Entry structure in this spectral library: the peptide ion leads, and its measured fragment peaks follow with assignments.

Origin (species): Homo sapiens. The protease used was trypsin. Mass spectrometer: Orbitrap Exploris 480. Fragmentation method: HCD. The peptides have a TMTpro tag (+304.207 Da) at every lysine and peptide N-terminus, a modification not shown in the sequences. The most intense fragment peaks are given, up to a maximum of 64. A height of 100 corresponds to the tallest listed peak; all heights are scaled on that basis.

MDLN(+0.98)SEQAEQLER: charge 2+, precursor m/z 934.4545
-----
110.0714 22.8
112.0507 5.7
112.0871 11.2 imm. R-NH3
115.0868 9.3
116.0709 11.5
120.0811 6.9
136.0759 9.7
155.0819 12.2
173.0923 6.8 internal-AE-CO
175.1191 63.5 y1
179.1701 7.7
195.0769 7.2
199.1078 6.1
201.0874 9.6 internal-AE
213.0875 5.3
226.1191 15.9
226.6638 9.4
230.1703 29.7
232.1772 5.2
233.1808 7.0
240.0977 6.2 internal-EQ-H2O
258.1085 7.3 internal-EQ
305.2147 44.5 intact tag
323.2253 6.5
329.1458 8.0 internal-EQA
355.1623 8.1
388.2884 22.1
390.3041 8.8
408.2602 11.1 a1
418.2990 10.7
420.2416 5.6
433.2753 5.8
436.2548 23.2 b1
451.3206 13.7
461.3036 7.1
462.2997 8.4
484.2039 5.1
545.3038 24.7 y4
551.2813 27.0 b2
618.3781 10.8
664.3660 11.9 b3
694.8586 6.5
732.4658 14.0
745.3844 8.3 y6
763.3983 7.1
779.3953 14.6 b4
863.4952 6.8
866.4202 8.3 b5
873.4415 11.4 y7
995.4680 5.8 b6
1089.5171 100.0 y9
1146.0190 6.3
1187.5199 5.4 y10-NH3
1204.5476 18.0 y10
1245.7777 5.2
1317.6301 28.3 y11
1432.6669 7.4 y12
1469.4775 6.2
1695.7695 6.2
1706.8018 5.7
1707.7828 15.9
1709.8021 6.0
1711.7643 8.8
1712.8000 17.5
-----
Estimated probability: 0.99

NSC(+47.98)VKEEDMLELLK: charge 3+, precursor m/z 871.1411
-----
110.0714 30.2
120.0809 34.8
136.0759 20.1
155.0818 9.0
175.1189 16.9
183.1492 4.5
185.0922 5.6
201.1237 4.0
212.1034 4.1
213.0871 13.0
226.6680 5.0
229.1185 4.4
230.1704 31.8
232.1398 4.7
233.1803 18.4
270.1094 4.7
305.2145 55.2 intact tag
323.2258 6.9
338.1820 4.1
388.2882 60.9
390.3046 4.3
391.2628 4.5 a1
405.3148 6.4
418.2982 18.5
419.2578 25.1 b1
434.2576 5.1
451.3199 61.3 y1
461.3040 10.1
478.2954 5.3 a2
506.2897 26.7 b2
522.3580 4.9
531.3226 10.2
532.3068 6.6
532.3772 5.0
548.3309 5.0
548.3714 4.4
549.3316 100.0
557.3008 4.2
562.3522 10.3
564.4040 24.8 y2
565.3668 20.2
575.3102 34.6
594.8304 5.2 b5++
646.3837 13.9
657.2839 12.2 b3
657.3546 4.1
674.3793 53.2
677.4886 17.1 y3
691.3975 4.3 internal-KEE
694.4124 4.0
721.4041 6.0
793.3999 10.0
806.4231 16.6 internal-KEED
806.5332 9.6 y4
820.4783 6.8
859.4910 3.9
905.4910 6.7
919.6168 4.4 y5
928.5353 3.9 y10++
1050.6595 6.5 y6
1064.5431 3.9
1165.6836 4.0 y7
1179.5884 5.9
2469.1335 4.5
-----
Estimated probability: 0.90

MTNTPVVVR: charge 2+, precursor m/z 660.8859
-----
110.0714 48.6
112.0871 11.5 imm. R-NH3
115.0867 8.0
116.0708 10.4
120.0808 8.9
136.0619 6.3
136.0758 17.3
158.0924 15.7 y1-NH3
169.1335 17.2
175.1190 100.0 y1
197.1284 23.4
199.1441 10.1
216.0982 8.0
230.1703 40.5
232.1769 11.7
233.1804 21.2
257.1613 12.2 y2-NH3
274.1873 9.9 y2
296.1968 20.6 internal-PVV
305.2146 45.1 intact tag
317.1457 6.7 internal-TNT
323.2252 13.0
356.2295 9.1 y3-NH3
367.6952 9.1
373.2559 8.7 y3
376.7009 10.0
388.2880 22.0
395.2656 6.1 internal-PVVV
408.2605 10.1 a1
433.2735 8.4
436.2547 18.9 b1
451.3199 22.0
461.3048 8.3
481.3096 9.0
502.2763 14.7
504.3102 8.0
537.3033 6.4 b2
547.3525 6.5
552.3470 13.9 y5-NH3
569.3768 29.8 y5
649.4196 12.5
651.3455 17.0 b3
670.4245 7.3 y6
724.4003 7.8 a4
734.3818 14.2 b4-H2O
752.3933 40.5 b4
784.4663 6.3 y7
885.5148 14.6 y8
948.5137 14.7 b6
1047.5802 8.4 b7
1091.6025 7.6
1115.6018 7.5
1116.6005 12.9
1119.6135 8.1
1120.6161 14.5
1142.6029 9.5
1143.6034 10.5
1146.6180 10.8
1148.6185 14.6
1159.6277 31.8
1160.6261 78.5
1163.6377 55.4
1164.6405 70.0
1165.6437 89.6
-----
Estimated probability: 0.99

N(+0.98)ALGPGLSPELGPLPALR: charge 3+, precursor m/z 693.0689
-----
110.0714 20.5
119.0817 7.9
120.0809 100.0
136.0759 42.4
146.0967 18.3
152.0570 9.7
155.0817 13.2
159.0919 23.6
175.1190 37.1 y1
183.1493 37.4
185.0922 8.0
199.1079 31.4
201.0871 7.9
211.1445 10.6
212.1029 14.2 internal-GPG
215.1390 8.6
219.1130 8.7
227.1027 60.9
230.1135 9.6
230.1702 25.3
233.1807 9.5
240.0981 9.5
245.1656 27.3
268.1659 11.4 internal-LGP
273.1597 20.6
305.2144 46.5 intact tag
323.2251 8.9
325.1870 11.6 internal-LGPG
340.1868 12.5 internal-PEL
376.2515 14.2
388.2880 34.1
418.2986 13.4
419.2568 8.8
420.2412 29.2 b1
439.2659 11.7 y4-NH3
449.2673 20.1
451.3198 41.8
456.2929 13.2 y4
489.3362 12.8
491.2786 19.9 b2
502.3308 18.8
508.3419 11.5
522.3577 9.7
572.3732 11.3
590.3838 31.5
604.3614 36.8 b3
647.3676 8.7
649.4007 9.7 y6-NH3
661.3839 47.8 b4
665.3936 7.8
666.4302 24.2 y6
671.4418 11.7
672.3967 15.4
686.3922 27.8
689.4513 30.1
723.4509 43.6 y7
742.9337 28.6
776.4857 9.4
807.4948 8.2
815.4571 37.3 b6
836.5361 21.6 y8
965.5767 7.9 y9
1062.6287 34.2 y10
1149.6630 8.9 y11
-----
Estimated probability: 0.98

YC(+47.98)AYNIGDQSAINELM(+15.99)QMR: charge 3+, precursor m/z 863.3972
-----
110.0714 17.1
120.0809 21.1
136.0758 50.5 imm. Y
158.0926 8.1 y1-NH3
171.0768 5.5
173.0556 8.9
175.1192 29.7 y1
181.0610 5.6
197.1285 4.4
198.0875 10.1
199.0720 5.4
200.1396 8.1
201.1238 4.4
212.1034 6.1
226.1190 5.9
226.6667 3.9
227.0666 3.9
228.1345 5.5
230.1704 9.3
244.0931 13.1
272.1721 4.8
278.1141 4.5
303.1670 4.2
305.2144 14.4 intact tag
306.1598 6.4 y2
313.1146 5.7
325.1884 4.2
357.1774 5.6 internal-INE
370.1359 4.8
388.2886 7.2
406.2624 3.9
418.2986 7.3
434.2188 10.3 y3
440.2817 11.0 a1
451.3205 11.1
453.2103 4.1
468.2780 68.8 b1
510.3175 4.1
511.3200 100.0
517.2544 8.9 y4-CH4SO
537.2990 16.6
580.3425 6.2
581.2543 4.2 y4
608.3362 90.6
618.2679 4.7
619.2715 33.4 b2
630.3391 11.8 y5-CH4SO
660.4268 6.3
662.3148 4.5 a3
690.3083 45.4 b3
759.3823 8.2 y6-CH4SO
823.3828 4.6 y6
853.3735 7.4 b4
873.4246 41.5 y7-CH4SO
905.5068 4.6
922.3942 5.2
937.4172 9.4 y7
967.4196 6.2 b5
986.5068 15.7 y8-CH4SO
1050.5085 4.6 y8
1057.5449 14.5 y9-CH4SO
1144.5808 9.9 y10-CH4SO
1272.6376 3.9 y11-CH4SO
1444.6851 8.6 y13-CH4SO
-----
Estimated probability: 0.90